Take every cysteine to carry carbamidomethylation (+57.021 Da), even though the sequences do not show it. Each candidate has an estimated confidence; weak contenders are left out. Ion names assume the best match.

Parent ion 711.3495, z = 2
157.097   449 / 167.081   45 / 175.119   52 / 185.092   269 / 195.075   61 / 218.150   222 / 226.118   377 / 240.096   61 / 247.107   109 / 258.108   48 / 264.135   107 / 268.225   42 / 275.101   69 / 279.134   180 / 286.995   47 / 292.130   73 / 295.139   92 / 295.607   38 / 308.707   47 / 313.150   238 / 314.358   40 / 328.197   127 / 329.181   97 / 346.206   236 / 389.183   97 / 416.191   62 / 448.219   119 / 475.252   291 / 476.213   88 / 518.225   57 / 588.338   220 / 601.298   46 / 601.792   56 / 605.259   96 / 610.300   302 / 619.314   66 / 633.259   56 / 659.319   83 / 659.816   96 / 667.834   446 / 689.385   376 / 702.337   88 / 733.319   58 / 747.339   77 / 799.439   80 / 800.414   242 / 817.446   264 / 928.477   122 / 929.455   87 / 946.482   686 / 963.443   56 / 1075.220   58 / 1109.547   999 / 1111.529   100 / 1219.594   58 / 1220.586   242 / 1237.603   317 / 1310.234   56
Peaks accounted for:
157.10  a2
167.08  b2-H2O
185.09  b2
218.15  y2
226.12  internal-PQ
240.10  internal-EQ-H2O
258.11  internal-EQ
264.14  internal-QY-CO
292.13  internal-QY
295.14  b3-H2O
313.15  b3
328.20  y3-H2O
329.18  y3-NH3
346.21  y3
389.18  internal-PQY
448.22  a4
475.25  y4
476.21  b4
518.23  internal-PQYE
588.34  y5
605.26  b5
610.30  y10-H2O 2+
619.31  y10 2+
659.32  y11-NH3 2+
659.82  y11-NH3 2+ isotope
667.83  y11 2+
689.39  y6
702.34  prec-H2O 2+
733.32  b6
799.44  y7-H2O
800.41  y7-NH3
817.45  y7
928.48  y8-H2O
946.48  y8
1109.55  y9
1219.59  y10-H2O
1220.59  y10-NH3
1237.60  y10
Possible peptides:
1. SPQYEQTLEQAK - 99%
Elemental formula: C61H96N16O23
Error: +0.7 ppm
Backbone bonds with an ion: 10 of 11
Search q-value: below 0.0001
Precursor neutral mass: 1420.684 Da
Stretches of unproven order: A11-K12

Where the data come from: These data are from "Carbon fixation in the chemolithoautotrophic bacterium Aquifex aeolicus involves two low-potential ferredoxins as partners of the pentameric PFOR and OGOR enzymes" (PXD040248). Taxon: Aquifex aeolicus. Conditions of this sample: strain: VF5; material: cells; medium: SME mineral medium with thiosulfate under H2/CO2; time: late exponential phase; extract: total protein extract (5% SDS), S-Trap digestion. Enzyme used for proteolysis: trypsin. Instrument and fragmentation method: Q Exactive, HCD.